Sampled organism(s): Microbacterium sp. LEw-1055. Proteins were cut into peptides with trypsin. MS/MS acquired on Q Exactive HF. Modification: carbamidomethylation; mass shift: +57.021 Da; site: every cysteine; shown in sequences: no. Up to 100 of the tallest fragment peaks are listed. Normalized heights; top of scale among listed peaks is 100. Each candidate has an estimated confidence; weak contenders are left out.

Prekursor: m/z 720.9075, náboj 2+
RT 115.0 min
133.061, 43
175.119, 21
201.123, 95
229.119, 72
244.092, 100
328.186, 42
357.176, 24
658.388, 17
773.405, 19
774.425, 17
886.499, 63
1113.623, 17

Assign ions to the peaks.
y1	175.119
y6	658.388
y8	886.499
y10	1113.623
b2	229.119
b3	328.186
a2	201.123

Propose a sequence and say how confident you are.
DLVNIIDVEAIAR
Confidence in the match: very high, 99%
Alternative assignments: -

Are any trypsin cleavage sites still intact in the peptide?
The peptide contains none.

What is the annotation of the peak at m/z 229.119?
m/z 229.119 = b2; the first 2 residues (DL), charge 1+.

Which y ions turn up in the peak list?
y1, y6, y8 and y10.

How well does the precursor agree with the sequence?
Theoretical m/z = 720.9065, thus error = +1.4 ppm.